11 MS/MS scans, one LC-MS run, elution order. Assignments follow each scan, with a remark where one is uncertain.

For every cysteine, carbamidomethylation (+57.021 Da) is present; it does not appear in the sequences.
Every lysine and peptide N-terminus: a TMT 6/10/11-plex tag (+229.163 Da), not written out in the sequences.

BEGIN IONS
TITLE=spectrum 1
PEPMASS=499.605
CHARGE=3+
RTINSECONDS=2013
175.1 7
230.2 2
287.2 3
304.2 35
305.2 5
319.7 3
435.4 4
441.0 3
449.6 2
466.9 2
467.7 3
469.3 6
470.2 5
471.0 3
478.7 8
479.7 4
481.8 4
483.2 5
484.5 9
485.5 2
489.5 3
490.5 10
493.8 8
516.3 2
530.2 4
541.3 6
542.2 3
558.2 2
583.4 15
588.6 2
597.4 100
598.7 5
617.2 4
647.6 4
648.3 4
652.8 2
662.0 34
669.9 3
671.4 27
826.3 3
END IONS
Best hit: ATRPPQSPEER
Confidence in the match: likely
Peak annotations: y1 175.1; y2 304.2; b6^2+ 441.0; b7^2+ 484.5; precursor-H2O^3+ 493.8; y4 530.2; b3-NH3 541.3; b9^2+ 597.4; y5 617.2; b10^2+ 662.0

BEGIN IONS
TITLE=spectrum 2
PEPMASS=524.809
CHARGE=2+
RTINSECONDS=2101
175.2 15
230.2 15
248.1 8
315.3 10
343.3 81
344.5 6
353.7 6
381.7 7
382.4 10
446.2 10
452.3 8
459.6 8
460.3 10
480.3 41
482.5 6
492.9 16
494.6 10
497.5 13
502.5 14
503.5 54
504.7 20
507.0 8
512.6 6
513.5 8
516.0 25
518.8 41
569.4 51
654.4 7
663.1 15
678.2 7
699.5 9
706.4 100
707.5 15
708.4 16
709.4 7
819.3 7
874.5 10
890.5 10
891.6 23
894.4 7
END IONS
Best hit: LHPEPAR
Confidence in the match: unlikely
Peak annotations: y1 175.2; a1 315.3; b1 or y3 343.3; a2 452.3; b2 480.3; precursor-H2O^2+ 516.0; y5 569.4; y6 706.4; y6 iso1 707.5; b6 874.5

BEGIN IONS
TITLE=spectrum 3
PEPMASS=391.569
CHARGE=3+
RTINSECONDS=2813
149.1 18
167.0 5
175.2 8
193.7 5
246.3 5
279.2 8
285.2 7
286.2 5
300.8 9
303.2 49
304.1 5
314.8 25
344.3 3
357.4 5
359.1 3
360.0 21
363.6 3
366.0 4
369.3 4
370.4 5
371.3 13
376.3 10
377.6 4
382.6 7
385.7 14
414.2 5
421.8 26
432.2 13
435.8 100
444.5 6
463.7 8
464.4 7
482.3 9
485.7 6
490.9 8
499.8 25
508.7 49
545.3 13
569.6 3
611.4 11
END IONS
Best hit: RLELEQR
Confidence in the match: probable
Peak annotations: y1 175.2; b1^2+ 193.7; y2-H2O 285.2; y2 303.2; b3^2+ 314.8; b4^2+ 371.3; y3-H2O 414.2; y3 432.2; b5^2+ 435.8; b2-NH3 482.3; b6-H2O^2+ 490.9; b6^2+ 499.8; y4 545.3; b3-NH3 611.4

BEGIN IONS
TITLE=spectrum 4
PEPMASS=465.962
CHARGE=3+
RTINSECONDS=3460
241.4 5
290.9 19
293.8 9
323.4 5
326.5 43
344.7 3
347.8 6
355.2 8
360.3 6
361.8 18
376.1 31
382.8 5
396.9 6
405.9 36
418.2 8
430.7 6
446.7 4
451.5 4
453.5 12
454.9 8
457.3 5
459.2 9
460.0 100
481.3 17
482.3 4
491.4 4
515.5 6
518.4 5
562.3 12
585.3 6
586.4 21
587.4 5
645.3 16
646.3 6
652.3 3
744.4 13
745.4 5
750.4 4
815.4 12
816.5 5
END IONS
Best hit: TALHGTPIK
Confidence in the match: possible
Peak annotations: y3^2+ 293.8; b4^2+ 326.5; b5^2+ 355.2; y1 376.1; b6^2+ 405.9; precursor-H2O^3+ 460.0; y3 586.4; y3 iso1 587.4; b4 652.3; y5 744.4; y5 iso1 745.4

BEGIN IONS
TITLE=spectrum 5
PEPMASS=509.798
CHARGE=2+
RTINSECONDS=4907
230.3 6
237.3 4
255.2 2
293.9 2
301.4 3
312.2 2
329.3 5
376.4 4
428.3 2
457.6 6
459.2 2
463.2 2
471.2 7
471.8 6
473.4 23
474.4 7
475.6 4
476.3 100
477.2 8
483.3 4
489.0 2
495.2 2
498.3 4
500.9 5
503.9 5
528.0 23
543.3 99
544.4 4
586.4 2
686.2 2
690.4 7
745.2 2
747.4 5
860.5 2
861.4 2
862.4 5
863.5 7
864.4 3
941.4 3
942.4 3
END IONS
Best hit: VVDFGPR
Confidence in the match: likely
Peak annotations: y2-NH3 255.2; a1 301.4; b2 428.3; y4-NH3 459.2; y4 476.3; y4 iso1 477.2; precursor-H2O^2+ 500.9; b3 543.3; b3 iso1 544.4; b5 747.4

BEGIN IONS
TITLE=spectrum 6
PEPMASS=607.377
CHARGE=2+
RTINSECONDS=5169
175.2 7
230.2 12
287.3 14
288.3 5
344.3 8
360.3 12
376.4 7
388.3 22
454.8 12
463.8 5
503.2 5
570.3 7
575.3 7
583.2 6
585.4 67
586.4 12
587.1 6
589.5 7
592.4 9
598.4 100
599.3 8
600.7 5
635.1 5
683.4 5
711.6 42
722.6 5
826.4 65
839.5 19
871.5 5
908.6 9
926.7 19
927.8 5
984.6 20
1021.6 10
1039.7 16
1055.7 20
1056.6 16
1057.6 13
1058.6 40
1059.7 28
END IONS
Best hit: GTPLLQSIR
Confidence in the match: confident
Peak annotations: y1 175.2; b1 287.3; a2 360.3; b2 388.3; y4 503.2; a5 683.4; b5 711.6; y7 826.4; b6 839.5; b7-H2O 908.6; b7 926.7; b7 iso1 927.8; b8-H2O 1021.6; b8 1039.7

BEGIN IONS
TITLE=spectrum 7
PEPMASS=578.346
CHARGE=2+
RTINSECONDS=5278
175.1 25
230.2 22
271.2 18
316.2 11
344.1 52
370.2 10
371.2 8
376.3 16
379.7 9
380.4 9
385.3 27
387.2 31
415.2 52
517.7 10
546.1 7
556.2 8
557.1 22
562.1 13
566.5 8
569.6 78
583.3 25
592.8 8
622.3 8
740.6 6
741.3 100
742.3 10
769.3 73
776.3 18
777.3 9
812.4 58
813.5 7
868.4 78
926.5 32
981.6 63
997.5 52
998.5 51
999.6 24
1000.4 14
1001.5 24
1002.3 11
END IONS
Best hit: NAPAWVLR
Confidence in the match: probable
Peak annotations: y1 175.1; y2-NH3 271.2; a1 316.2; b1 344.1; y3-NH3 370.2; a2 or y3 387.2; b2 415.2; y4-NH3 556.2; precursor-H2O^2+ 569.6; b4 583.3; y6 741.3; y6 iso1 742.3; b5 769.3; y7 812.4; y7 iso1 813.5; b6 868.4; b7 981.6

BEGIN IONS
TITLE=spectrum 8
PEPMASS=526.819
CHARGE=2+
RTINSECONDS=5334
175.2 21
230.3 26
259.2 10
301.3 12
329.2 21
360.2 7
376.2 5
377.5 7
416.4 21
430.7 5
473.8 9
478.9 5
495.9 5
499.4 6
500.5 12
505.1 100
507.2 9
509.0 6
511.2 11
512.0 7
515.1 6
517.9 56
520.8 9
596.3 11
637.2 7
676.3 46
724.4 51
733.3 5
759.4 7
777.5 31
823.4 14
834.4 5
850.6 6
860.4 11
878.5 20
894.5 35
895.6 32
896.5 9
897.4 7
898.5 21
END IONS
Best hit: VSLFTTR
Confidence in the match: likely
Peak annotations: y1 175.2; y2-NH3 259.2; a1 301.3; b1 329.2; y3-NH3 360.2; y3 377.5; b2 416.4; y4-NH3 507.2; b3-H2O 511.2; precursor-H2O^2+ 517.9; y5 637.2; b4 676.3; y6 724.4; b5-H2O 759.4; b5 777.5; a6 850.6; b6-H2O 860.4; b6 878.5

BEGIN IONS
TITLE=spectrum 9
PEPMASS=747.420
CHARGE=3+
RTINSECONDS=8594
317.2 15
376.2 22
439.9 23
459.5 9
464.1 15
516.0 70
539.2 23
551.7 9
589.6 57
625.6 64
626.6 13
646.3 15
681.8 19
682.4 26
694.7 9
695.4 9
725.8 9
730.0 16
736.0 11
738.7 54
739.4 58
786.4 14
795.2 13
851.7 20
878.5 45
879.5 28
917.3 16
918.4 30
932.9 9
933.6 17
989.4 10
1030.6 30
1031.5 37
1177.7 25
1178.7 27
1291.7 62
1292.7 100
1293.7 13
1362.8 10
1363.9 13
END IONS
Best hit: unassigned

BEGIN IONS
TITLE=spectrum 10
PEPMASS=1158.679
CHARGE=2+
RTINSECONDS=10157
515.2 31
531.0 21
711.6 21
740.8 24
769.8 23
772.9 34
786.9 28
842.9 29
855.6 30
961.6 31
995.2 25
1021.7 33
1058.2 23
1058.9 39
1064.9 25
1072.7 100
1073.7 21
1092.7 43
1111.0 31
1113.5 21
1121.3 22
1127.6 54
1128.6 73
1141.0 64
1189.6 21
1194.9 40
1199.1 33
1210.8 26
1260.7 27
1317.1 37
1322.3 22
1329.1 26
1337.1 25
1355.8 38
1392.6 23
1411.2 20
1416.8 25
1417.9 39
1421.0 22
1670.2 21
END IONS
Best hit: no peptide assigned

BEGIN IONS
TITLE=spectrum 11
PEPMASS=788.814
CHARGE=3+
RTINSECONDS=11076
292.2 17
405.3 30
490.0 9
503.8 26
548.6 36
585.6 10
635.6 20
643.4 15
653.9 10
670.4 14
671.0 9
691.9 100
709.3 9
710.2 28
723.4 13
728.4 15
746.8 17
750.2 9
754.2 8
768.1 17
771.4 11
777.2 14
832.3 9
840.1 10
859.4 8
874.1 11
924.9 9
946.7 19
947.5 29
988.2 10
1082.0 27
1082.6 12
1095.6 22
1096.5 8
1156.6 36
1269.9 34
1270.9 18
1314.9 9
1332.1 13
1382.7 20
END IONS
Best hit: no reliable match

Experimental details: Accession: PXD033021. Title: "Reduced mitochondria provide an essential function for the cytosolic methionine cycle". The sample material stems from Paratrimastix pyriformis. The study maps the subcellular proteome of the free-living anaerobic flagellate Paratrimastix pyriformis, which has reduced mitochondria, using LOPIT. Differential centrifugation fractions were TMT-labelled, pooled into one multiplex and split into high-pH reversed-phase fractions, to assign proteins to organelles including those of one-carbon folate metabolism. Conditions of this sample: material: cells; tmt channels: differential centrifugation subcellular fractions (LOPIT). Enzyme used for proteolysis: trypsin. Fragmentation by CID; spectra measured on Orbitrap Fusion. MS2 resolution: low (0.5 m/z tolerance).